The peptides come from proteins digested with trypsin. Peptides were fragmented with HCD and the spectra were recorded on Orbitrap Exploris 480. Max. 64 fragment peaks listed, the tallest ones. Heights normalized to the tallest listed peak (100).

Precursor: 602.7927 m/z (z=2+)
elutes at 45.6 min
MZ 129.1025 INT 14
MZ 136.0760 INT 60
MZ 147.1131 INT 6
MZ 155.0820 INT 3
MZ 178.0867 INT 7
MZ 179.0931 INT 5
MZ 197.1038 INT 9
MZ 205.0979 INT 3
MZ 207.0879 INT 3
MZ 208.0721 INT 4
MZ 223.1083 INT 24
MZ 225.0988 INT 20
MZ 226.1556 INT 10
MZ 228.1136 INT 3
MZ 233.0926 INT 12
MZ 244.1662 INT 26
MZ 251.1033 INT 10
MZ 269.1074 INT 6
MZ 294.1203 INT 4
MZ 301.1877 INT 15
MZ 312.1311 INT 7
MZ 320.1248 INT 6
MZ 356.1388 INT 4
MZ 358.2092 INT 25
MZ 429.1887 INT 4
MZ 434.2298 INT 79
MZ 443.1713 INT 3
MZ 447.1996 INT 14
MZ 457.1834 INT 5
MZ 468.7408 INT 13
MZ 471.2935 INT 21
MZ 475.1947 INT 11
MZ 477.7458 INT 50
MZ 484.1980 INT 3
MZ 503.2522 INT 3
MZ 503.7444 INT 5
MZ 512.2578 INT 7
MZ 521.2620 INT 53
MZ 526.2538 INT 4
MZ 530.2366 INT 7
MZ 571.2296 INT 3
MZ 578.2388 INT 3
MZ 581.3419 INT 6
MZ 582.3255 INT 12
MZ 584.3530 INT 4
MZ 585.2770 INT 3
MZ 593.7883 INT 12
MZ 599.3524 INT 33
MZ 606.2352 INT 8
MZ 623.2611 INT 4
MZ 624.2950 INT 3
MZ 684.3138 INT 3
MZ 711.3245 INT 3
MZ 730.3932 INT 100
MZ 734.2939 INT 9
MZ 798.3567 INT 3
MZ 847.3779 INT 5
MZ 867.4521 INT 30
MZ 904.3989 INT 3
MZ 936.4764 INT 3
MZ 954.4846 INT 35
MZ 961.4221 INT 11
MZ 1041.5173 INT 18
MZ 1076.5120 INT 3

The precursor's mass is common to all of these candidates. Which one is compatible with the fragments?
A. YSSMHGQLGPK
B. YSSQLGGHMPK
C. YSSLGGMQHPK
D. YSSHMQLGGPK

Answer: D

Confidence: 0.99
Annotation: 730.39 y7; 434.23 y8(2+); 136.08 Imm-Y; 521.26 y10(2+); 477.75 y9(2+); 954.48 y9; 599.35 y6; 867.45 y8; 244.17 y2; 358.21 y4; 223.11 a2; 471.29 y5; 225.10 int(SH); 1041.52 y10; 301.19 y3; 129.10 y1-18; 447.20 a4; 468.74 y9-18(2+); 233.09 b2-18; 593.79 precursor-18(2+); 582.33 y6-17; 961.42 b9; 475.19 b4; 251.10 b2; 226.16 y2-18; 734.29 b6; 197.10 int(SH-28); 606.24 b5; 312.13 int(SSH); 512.26 y10-18(2+); 320.12 b3-18; 147.11 y1; 269.11 int(HM); 457.18 b4-18; 847.38 b7; 356.14 int(SHM); 294.12 int(SSH-18); 484.20 int(SHMQ); 936.48 y9-18; 904.40 b8; 443.17 int(SSHM); 578.24 a5; 155.08 int(GP); 207.09 int(SH-18)